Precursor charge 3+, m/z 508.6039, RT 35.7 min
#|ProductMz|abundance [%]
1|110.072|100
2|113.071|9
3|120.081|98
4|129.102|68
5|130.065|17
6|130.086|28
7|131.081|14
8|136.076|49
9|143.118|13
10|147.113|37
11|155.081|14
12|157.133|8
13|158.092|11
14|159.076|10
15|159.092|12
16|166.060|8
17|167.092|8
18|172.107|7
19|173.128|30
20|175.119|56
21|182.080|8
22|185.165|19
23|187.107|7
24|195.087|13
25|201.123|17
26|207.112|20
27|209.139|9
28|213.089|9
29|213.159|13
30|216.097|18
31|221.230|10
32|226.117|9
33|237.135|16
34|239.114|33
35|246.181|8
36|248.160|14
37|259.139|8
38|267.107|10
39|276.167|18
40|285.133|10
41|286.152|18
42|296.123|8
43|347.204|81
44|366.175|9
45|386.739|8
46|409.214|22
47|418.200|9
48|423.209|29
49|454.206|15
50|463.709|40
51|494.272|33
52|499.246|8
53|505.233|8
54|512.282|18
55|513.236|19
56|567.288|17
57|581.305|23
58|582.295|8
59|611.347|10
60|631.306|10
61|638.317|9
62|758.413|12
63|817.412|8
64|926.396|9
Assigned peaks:
  147.113 y1
  246.181 y2
  512.282 y4
  611.347 y5
  758.413 y6
  239.114 b2
  454.206 b4
  567.288 b5
  129.102 y1-H2O
  130.086 y1-NH3
  494.272 y4-H2O
  631.306 b11-NH3 2+
  366.175 internal VHE
  110.072 H immonium
  120.081 F immonium
Shortlist: {"THSQLAQFVHEVK": "99%"}
PTMs: none
Precursor mass error: +0.4 ppm
Backbone bonds with an ion: 8 of 12
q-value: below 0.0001
Precursor neutral mass: 1522.790 Da

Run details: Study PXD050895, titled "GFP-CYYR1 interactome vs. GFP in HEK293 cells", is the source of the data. Biological source: Homo sapiens. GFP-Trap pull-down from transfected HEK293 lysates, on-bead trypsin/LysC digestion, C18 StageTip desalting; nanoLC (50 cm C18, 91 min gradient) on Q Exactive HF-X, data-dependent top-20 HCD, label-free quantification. The sample: strain: HEK293; material: cell lysate; extract: GFP-Trap affinity pull-down. For digestion, trypsin was used. Spectra were acquired by HCD fragmentation; the instrument was Q Exactive HF-X.